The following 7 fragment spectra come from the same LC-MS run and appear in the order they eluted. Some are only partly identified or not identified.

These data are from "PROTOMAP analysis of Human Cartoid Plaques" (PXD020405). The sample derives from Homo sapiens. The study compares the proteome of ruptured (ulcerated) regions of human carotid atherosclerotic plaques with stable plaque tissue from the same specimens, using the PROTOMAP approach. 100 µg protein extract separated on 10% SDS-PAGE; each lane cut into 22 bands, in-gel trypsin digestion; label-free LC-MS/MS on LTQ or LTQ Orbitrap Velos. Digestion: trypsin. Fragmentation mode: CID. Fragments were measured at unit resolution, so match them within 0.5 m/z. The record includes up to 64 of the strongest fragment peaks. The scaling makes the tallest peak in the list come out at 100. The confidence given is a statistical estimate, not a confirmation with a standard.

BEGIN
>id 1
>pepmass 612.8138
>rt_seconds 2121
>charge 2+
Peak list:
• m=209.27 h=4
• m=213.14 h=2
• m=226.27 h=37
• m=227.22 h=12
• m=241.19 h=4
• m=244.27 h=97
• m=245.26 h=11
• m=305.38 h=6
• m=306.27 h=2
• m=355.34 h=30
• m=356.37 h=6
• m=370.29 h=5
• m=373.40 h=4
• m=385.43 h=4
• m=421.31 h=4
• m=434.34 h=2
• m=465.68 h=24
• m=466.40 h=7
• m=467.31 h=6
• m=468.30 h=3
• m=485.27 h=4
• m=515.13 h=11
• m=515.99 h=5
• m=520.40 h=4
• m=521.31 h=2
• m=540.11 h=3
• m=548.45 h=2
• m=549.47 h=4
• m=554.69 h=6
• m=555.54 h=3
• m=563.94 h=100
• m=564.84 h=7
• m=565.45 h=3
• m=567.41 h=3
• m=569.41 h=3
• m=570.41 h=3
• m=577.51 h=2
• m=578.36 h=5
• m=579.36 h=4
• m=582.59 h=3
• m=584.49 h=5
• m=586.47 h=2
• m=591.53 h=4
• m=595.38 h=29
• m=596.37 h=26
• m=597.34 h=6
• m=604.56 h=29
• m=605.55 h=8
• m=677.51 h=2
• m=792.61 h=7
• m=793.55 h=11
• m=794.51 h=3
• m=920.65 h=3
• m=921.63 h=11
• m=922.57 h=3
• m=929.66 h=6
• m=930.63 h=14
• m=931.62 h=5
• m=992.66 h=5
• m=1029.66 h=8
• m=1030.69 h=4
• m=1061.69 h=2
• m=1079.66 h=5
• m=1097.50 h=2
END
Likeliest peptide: VPVHDVTD(+57.02)ASK, long shot, 30% / VPVHD(+57.02)VTDASK, long shot, 5%
The doubt is over which residue is modified.
Explained peaks for the first candidate: 305.38 is y3, 465.68 is y8^2, 515.13 is y9^2, 548.45 is b5, 578.36 is y5, 677.51 is y6, 792.61 is y7, 920.65 is b8, 929.66 is y8

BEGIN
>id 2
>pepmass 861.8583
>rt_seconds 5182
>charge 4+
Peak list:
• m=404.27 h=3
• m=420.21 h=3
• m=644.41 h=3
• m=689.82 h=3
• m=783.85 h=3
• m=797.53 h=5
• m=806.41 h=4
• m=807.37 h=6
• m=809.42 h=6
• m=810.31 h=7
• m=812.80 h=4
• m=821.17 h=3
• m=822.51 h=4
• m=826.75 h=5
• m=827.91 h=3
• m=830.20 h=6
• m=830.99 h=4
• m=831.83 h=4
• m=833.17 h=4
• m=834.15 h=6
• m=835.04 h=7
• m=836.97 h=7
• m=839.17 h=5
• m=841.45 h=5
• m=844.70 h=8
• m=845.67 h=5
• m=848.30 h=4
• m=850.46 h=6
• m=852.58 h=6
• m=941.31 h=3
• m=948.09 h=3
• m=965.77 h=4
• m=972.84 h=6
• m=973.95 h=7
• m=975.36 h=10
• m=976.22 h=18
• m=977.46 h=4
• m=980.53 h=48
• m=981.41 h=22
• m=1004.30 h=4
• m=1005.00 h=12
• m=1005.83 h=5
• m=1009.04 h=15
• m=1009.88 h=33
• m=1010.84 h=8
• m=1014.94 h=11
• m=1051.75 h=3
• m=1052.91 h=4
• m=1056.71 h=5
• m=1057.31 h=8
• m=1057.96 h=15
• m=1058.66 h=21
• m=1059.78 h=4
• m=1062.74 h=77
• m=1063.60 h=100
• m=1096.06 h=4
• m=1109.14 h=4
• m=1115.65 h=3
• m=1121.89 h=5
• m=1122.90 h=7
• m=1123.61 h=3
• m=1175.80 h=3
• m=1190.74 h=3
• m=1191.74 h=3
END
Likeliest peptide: unknown

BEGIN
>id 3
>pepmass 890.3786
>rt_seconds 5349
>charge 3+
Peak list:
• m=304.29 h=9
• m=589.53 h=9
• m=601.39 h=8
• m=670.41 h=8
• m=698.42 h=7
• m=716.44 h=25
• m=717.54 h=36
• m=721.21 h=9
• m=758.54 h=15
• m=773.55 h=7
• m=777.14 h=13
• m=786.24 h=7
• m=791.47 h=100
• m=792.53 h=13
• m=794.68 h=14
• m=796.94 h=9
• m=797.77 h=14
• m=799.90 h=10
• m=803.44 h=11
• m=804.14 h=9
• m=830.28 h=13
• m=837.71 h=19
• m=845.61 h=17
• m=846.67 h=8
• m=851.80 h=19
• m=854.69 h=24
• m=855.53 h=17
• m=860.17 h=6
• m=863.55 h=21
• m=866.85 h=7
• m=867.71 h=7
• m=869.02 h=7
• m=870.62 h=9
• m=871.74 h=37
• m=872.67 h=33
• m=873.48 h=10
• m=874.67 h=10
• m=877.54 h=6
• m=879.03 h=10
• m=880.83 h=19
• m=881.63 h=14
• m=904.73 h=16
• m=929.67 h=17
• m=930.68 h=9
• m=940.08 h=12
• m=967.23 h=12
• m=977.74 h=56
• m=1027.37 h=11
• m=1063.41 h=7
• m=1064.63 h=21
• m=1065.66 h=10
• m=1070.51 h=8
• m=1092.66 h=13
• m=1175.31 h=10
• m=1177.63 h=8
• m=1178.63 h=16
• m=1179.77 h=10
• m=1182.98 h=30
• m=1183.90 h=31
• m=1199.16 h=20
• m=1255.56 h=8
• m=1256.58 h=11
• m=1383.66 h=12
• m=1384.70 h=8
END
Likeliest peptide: GTNPC(+57.02)SVNN(+0.98)GDC(+57.02)SQLC(+57.02)LPTSETTR, likely, 70% / GTNPC(+57.02)SVNNGDC(+57.02)SQ(+0.98)LC(+57.02)LPTSETTR, long shot, 15%
The doubt is over which residue is modified.
Explained peaks for the first candidate: 698.42 is b7-18, 716.44 is b7, 773.55 is y7-18, 777.14 is y13^2, 791.47 is y7, 792.53 is y7 M+1, 794.68 is b15-18^2, 803.44 is b15^2, 830.28 is b8, 904.73 is y8, 940.08 is b17^2, 977.74 is y17^2, 1027.37 is y18^2, 1064.63 is y9, 1065.66 is y9 M+1, 1070.51 is y19^2, 1177.63 is y10, 1199.16 is y21^2

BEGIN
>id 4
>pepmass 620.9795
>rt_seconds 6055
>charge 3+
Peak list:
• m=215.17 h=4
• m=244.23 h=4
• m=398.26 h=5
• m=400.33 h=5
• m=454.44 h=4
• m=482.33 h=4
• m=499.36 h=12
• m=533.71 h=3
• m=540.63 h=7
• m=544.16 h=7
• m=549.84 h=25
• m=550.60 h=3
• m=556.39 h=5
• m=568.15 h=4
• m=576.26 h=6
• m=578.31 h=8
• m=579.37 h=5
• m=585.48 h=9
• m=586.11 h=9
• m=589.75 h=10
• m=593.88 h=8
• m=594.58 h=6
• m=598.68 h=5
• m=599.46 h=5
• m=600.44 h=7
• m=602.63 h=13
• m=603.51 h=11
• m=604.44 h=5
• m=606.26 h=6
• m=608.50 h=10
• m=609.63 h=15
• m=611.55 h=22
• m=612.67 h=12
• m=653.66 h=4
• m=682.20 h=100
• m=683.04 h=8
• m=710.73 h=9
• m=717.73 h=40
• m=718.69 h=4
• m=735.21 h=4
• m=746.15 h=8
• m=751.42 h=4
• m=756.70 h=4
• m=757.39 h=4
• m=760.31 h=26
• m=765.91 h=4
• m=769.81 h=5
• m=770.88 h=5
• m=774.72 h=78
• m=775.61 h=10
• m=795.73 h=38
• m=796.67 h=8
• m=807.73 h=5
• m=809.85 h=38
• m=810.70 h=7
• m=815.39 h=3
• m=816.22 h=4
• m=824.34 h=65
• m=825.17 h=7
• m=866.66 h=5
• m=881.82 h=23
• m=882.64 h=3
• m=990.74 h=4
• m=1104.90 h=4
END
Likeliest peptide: none found

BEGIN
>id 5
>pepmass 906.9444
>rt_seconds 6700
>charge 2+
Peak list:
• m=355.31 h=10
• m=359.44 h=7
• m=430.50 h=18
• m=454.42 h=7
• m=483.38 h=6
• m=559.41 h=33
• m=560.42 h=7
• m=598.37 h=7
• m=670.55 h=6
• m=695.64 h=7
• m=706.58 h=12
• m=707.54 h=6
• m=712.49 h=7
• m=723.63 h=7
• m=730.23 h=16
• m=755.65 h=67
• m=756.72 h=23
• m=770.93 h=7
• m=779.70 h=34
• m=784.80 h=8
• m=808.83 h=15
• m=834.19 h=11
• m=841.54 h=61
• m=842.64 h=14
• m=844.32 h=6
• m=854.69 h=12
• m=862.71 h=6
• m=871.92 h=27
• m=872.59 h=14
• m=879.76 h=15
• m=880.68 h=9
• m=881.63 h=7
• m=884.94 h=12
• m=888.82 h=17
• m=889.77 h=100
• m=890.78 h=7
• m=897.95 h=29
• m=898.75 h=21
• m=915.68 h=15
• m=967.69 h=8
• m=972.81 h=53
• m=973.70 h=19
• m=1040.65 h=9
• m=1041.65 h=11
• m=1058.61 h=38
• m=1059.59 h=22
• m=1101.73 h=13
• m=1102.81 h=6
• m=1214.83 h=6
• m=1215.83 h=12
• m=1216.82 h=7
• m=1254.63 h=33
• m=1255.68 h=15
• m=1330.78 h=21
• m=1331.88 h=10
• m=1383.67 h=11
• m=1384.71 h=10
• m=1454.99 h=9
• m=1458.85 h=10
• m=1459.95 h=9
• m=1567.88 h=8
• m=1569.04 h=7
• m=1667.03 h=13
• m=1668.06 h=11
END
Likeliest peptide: (+27.99)-VQVQDNEGC(+57.02)PVEALVK, very likely, 90%
PTMs: formylation on the N-terminus and carbamidomethylation on C9 | Molecular formula: C76H125N21O28S | Calculated monoisotopic mass: 1811.8724 Da | Bond coverage: 13 of 15
Explained peaks: 355.31 is b3, 359.44 is y3, 430.50 is y4, 483.38 is b4, 559.41 is y5, 560.42 is y5 M+1, 598.37 is b5, 695.64 is b6-17, 712.49 is b6, 730.23 is y13^2, 755.65 is y7, 756.72 is y7 M+1, 779.70 is y14^2, 841.54 is b7, 842.64 is b7 M+1, 897.95 is parent-18^2, 915.68 is y8, 972.81 is y9, 973.70 is y9 M+1, 1040.65 is b9-18, 1041.65 is b9-17, 1058.61 is b9, 1059.59 is b9 M+1, 1101.73 is y10, 1102.81 is y10 M+1, 1215.83 is y11, 1216.82 is y11 M+1, 1254.63 is b11, 1255.68 is b11 M+1, 1330.78 is y12, 1331.88 is y12 M+1, 1383.67 is b12, 1384.71 is b12 M+1, 1454.99 is b13, 1458.85 is y13, 1459.95 is y13 M+1, 1567.88 is b14, 1569.04 is b14 M+1, 1667.03 is b15, 1668.06 is b15 M+1

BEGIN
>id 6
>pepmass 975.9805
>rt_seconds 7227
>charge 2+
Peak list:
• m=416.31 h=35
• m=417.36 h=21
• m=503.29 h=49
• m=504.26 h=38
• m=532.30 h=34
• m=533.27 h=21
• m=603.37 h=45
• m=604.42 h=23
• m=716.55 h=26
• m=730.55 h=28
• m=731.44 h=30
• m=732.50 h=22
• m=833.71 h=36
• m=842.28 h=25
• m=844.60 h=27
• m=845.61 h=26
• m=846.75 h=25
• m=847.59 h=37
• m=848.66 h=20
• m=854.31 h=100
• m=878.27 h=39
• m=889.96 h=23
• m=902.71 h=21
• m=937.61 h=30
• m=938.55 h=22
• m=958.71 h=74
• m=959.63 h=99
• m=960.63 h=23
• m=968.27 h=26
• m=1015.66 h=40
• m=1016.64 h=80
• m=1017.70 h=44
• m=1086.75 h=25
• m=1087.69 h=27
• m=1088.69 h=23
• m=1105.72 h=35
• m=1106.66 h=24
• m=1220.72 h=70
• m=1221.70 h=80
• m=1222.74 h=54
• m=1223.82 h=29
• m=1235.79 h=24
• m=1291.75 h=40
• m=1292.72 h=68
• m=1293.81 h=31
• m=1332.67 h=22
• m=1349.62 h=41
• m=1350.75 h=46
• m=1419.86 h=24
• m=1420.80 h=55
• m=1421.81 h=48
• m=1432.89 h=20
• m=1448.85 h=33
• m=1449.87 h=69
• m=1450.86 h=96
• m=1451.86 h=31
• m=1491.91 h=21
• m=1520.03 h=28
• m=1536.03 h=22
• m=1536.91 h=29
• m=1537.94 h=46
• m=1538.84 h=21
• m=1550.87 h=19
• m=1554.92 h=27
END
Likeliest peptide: VVAEGFDFAN(+0.98)GINISPDGK, long shot, 25% / VVAEGFDFANGIN(+0.98)ISPDGK, long shot, 25%
The doubt is over which residue is modified.
Explained peaks for the first candidate: 416.31 is y4, 503.29 is y5, 603.37 is b6, 604.42 is b6 M+1, 730.55 is y7, 1015.66 is y10, 1086.75 is y11, 1221.70 is b12, 1222.74 is b12 M+1, 1448.85 is b14

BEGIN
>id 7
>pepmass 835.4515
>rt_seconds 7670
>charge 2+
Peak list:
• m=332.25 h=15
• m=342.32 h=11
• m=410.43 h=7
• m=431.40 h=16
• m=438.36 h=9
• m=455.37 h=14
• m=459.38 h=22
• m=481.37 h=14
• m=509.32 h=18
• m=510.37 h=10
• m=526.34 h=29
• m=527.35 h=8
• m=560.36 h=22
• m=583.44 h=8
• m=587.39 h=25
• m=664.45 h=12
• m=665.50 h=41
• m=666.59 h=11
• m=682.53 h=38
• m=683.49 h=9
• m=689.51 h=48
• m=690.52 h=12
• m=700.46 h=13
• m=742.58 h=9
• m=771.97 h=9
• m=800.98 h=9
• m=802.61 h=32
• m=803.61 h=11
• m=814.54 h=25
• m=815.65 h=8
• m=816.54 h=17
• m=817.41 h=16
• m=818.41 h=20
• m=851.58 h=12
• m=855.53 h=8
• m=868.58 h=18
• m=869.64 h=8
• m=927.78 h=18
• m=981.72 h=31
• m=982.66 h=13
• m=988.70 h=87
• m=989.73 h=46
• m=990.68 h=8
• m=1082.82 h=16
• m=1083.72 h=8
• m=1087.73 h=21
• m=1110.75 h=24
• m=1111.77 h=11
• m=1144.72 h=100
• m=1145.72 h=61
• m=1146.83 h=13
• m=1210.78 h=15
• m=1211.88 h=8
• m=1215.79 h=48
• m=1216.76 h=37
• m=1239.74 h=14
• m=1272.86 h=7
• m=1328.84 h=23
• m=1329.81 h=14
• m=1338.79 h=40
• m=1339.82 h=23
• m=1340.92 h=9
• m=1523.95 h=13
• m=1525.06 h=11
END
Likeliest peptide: SPLVMDVLNIQGVQR selected as M+1, long shot, 25% / SPLVMDVLN(+0.98)IQGVQR, long shot, 5%
A deamidated peptide is hard to tell from a heavier isotope of the unmodified one.
Explained peaks for the first candidate: 459.38 is y4, 587.39 is y5, 682.53 is y6-18, 683.49 is y6-18 M+1, 700.46 is y6, 742.58 is b7, 814.54 is y7, 815.65 is y7 M+1, 855.53 is b8, 927.78 is y8, 1082.82 is b10, 1083.72 is b10 M+1, 1210.78 is b11, 1211.88 is b11 M+1, 1272.86 is y11